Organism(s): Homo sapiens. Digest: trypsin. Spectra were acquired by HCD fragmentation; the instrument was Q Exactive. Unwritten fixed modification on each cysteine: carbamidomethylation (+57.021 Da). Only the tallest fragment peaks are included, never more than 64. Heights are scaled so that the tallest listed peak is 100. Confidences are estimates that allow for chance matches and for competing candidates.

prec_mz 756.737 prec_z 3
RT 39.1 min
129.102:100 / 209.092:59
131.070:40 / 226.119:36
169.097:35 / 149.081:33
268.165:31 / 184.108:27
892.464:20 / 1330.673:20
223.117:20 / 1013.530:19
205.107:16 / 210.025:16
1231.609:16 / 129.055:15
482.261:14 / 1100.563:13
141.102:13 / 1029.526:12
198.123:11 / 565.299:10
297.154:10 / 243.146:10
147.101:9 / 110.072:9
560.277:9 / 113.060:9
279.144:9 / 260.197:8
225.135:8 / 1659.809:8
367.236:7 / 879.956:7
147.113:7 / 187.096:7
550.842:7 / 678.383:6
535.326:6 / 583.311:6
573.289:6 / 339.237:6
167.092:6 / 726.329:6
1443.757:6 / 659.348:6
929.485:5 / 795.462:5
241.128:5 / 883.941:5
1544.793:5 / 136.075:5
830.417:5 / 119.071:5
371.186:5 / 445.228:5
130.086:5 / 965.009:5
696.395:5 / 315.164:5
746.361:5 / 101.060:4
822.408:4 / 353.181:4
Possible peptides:
1. NKPAVVDTIVMAHHGYFQLK - secure, 99%
Theoretical neutral mass: 2267.1885 Da; Explained intensity: 47%; Protein: UDP-glucose:glycoprotein glucosyltransferase 2 (UGGT2, Q9NYU1); Protein's organism: Homo sapiens; Neutral mass: 2267.189 Da
Peak annotations: {"110.072": "Imm-H", "129.102": "y1-H2O", "130.086": "y1-NH3", "136.075": "Imm-Y", "147.113": "y1", "225.135": "b2-H2O", "226.119": "b2-NH3", "243.146": "b2", "260.197": "y2", "268.165": "y4++", "367.236": "PAVV internal", "482.261": "PAVVD internal", "535.326": "y4", "583.311": "PAVVDT internal", "830.417": "y14++", "879.956": "y15++", "892.464": "y7", "929.485": "y16++", "965.009": "y17++", "1013.530": "y18++", "1029.526": "y8", "1100.563": "y9", "1231.609": "y10", "1330.673": "y11", "1443.757": "y12", "1544.793": "y13", "1659.809": "y14"}